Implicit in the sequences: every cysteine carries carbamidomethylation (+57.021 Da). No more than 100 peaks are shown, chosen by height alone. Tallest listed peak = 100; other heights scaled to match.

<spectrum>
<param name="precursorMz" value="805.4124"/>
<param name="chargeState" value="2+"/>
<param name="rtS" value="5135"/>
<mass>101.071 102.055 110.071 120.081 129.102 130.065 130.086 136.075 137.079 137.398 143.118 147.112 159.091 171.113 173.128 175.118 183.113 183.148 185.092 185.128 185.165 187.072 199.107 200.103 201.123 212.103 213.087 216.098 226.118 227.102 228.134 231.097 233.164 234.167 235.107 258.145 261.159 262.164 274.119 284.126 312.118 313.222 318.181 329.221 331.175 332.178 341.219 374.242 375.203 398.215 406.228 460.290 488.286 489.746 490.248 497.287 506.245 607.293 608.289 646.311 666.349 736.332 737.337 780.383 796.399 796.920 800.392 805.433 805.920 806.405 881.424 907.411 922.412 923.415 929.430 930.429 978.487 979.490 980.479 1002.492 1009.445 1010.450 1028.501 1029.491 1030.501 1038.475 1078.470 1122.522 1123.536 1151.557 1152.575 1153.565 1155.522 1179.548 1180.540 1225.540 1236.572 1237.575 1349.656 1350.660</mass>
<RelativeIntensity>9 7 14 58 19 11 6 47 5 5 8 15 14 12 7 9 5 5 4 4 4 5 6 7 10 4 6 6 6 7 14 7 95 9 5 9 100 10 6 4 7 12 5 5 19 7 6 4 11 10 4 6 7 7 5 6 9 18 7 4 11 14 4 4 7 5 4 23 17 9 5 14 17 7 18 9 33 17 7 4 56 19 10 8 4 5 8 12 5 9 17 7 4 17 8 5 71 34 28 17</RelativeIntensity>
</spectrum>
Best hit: LFIGGISWETTEEK (prob. 0.99)
Mods: none
Precursor mass error: +4.2 ppm
Explained intensity: 60%
Bond coverage: 10 of 13
Protein match: RRM domain-containing protein (AXG93_3617s1200, A0A176WDB5)
Protein positions: 8-21
Organism: Marchantia polymorpha
Precursor neutral mass: 1608.810 Da
Stretches of unproven order: L1-F2, T11-E13
Peak identities:
261.159: b2
233.164: a2
1236.572: y11
120.081: F immonium
1009.445: y8
1237.575: y11 M+1
1349.656: y12
129.102: y1-H2O
1010.450: y8 M+1
607.293: y5
922.412: y7
1350.660: y12 M+1
1179.548: y10
147.112: y1
159.091: W immonium
736.332: y6
228.134: int IGG
1122.522: y9
171.113: int IG
375.203: int FIGG
262.164: b2 M+1
201.123: int IS
258.145: y2-H2O
506.245: y4
234.167: a2 M+1
143.118: int IG-CO
796.399: prec-H2O 2+
488.286: b5
102.055: E immonium
173.128: int IS-CO
923.415: y7 M+1
231.097: int ET
130.086: y1-NH3
213.087: int ET-H2O
460.290: a5
341.219: int IGGI
274.119: int SW
183.113: int IS-H2O
318.181: int FIG
374.242: b3
737.337: y6 M+1

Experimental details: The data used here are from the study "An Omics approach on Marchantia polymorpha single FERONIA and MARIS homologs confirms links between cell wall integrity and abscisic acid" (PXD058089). The material is from Marchantia polymorpha. Experimental condition: run type: fraction series; material: thallus with rhizoids; pooled conditions: Tak-1, Tak-2, Mpfer-1, Mpmri-1; extract: strong cation exchange fractionation; fraction: SCX fraction 8. Peptides were generated by digestion with trypsin. The instrument was Q Exactive Plus, and the fragmentation method was HCD.